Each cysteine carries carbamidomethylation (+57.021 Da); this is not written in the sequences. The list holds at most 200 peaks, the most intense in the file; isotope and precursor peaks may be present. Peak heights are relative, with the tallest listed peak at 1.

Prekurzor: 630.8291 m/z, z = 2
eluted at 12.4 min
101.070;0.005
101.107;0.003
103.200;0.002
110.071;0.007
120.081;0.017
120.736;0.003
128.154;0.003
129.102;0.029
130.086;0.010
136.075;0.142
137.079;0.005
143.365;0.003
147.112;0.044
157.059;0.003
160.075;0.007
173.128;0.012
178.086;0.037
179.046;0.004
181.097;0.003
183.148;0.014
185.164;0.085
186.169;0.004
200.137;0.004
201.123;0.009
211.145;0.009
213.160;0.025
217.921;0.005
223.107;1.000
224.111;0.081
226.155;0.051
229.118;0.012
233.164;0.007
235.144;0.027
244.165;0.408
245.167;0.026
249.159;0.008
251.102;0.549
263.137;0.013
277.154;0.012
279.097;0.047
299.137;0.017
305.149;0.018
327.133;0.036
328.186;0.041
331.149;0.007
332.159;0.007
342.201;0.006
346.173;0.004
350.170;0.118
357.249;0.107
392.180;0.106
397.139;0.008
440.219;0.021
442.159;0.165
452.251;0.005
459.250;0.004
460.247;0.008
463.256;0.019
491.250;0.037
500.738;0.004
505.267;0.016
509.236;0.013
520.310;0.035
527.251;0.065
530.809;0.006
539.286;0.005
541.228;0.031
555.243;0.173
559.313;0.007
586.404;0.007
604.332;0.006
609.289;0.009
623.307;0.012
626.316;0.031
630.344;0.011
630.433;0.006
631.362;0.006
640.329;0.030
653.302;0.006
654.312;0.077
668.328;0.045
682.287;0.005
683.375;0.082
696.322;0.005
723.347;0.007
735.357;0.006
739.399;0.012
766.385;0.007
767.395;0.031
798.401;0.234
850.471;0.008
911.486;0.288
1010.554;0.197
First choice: SYVIDYYLPK [99%]
Mods: none
Molecular formula: C62H89N11O17
Theoretical neutral mass: 1259.6438 Da
Backbone bonds with an ion: 8 of 9
Precursor neutral mass: 1259.644 Da
Peak annotations: 101.107 (Imm-K); 129.102 (y1-H2O); 130.086 (y1-NH3); 136.075 (Imm-Y); 137.079 (Imm-Y iso1); 147.112 (y1); 183.148 (int LP-CO); 185.164 (int VI-CO); 186.169 (int VI-CO iso1); 201.123 (int ID-CO); 211.145 (int LP); 213.160 (int VI); 223.107 (a2); 224.111 (a2 iso1); 226.155 (y2-H2O); 229.118 (int ID); 235.144 (int YV-CO); 244.165 (y2); 245.167 (y2 iso1); 249.159 (int YL-CO); 251.102 (b2); 263.137 (int YV); 277.154 (int YL); 279.097 (int DY); 299.137 (int YY-CO); 327.133 (int YY); 328.186 (int VID); 332.159 (b3-H2O); 350.170 (b3); 357.249 (y3); 392.180 (int IDY); 440.219 (int YYL); 442.159 (int DYY); 463.256 (b4); 491.250 (int YVID); 520.310 (y4); 555.243 (int IDYY); 683.375 (y5); 798.401 (y6); 911.486 (y7); 1010.554 (y8)

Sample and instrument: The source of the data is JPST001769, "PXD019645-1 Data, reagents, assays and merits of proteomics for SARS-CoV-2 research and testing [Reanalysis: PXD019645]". The enzyme used for digestion was trypsin. The experiment used Orbitrap Fusion Lumos as its mass spectrometer.